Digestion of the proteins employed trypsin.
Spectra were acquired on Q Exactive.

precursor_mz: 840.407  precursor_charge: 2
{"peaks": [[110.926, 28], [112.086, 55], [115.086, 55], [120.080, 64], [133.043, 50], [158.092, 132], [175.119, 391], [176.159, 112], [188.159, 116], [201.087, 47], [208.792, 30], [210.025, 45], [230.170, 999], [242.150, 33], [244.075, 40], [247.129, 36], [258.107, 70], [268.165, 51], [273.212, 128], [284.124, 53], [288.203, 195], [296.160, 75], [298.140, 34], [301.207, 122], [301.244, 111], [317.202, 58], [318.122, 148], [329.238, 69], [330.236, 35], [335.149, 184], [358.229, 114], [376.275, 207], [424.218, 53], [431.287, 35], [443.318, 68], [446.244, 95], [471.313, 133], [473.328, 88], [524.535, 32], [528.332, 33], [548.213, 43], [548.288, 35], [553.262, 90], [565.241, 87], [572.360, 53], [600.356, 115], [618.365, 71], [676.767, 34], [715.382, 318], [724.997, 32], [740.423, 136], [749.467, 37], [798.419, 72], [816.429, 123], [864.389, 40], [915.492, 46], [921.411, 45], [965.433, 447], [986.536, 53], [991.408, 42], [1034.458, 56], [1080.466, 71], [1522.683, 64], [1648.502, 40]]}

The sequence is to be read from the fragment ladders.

Precursor m/z 840.407 at 2+ works out to 1678.799 Da neutral mass.

y ladder, read from the C-terminal end, beginning with water plus a proton (19.018):
y1 175.119: +156.101 = R
y2 335.149: +160.030 = C(+57.02)
y4 565.241: +230.092 = a gap that fits E + T, or M + V (order open)
y ion 864.389: +299.148 = a gap that fits L/I + W (order open)
y ion 965.433: +101.044 = T
y ion 1080.466: +115.033 = tentatively D
Difference between MH+ and the last y ion: 599.34 = an open gap

From the N-terminus, the b series, with one proton (1.007) as its origin:
b1 301.207: +300.200 = A with the terminal +229.16
b2 358.229: +57.022 = G
b3 471.313: +113.084 = L/I
b4 600.356: +129.043 = E
b5 715.382: +115.026 = tentatively D
b6 816.429: +101.047 = T
b7 915.492: +99.063 = V
b8 986.536: +71.044 = A

b 986.536 plus y 565.241 differs from the neutral mass plus two protons by 129.04 = E

Sequence with mass gaps: (+229.16)-AGLE<gap 115.026>TVAE<gap 230.092>C(+57.02)R. L = Leu or Ile.

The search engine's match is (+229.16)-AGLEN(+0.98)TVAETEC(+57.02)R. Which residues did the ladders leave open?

The gap of 115.026 is N(+0.98), calculated 115.027.
The gap of 230.092 is TE, calculated 230.090.
Its calculated mass is 1678.804 Da, and the precursor gives 1678.799.

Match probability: 99%
Annotation: 230.170: whole tag; 965.433: y8; 175.119: y1; 715.382: b5; 335.149: y2; 318.122: y2-NH3; 471.313: b3; 158.092: y1-NH3; 273.212: a1; 816.429: b6; 301.207: b1; 600.356: b4; 358.229: b2; 565.241: y4; 798.419: b6-H2O; 1080.466: y9; 443.318: a3; 112.086: immonium R-NH3; 986.536: b8; 572.360: a4; 133.043: immonium C(cam); 201.087: int. AE; 915.492: b7; 548.213: y4-NH3; 864.389: y7; 330.236: a2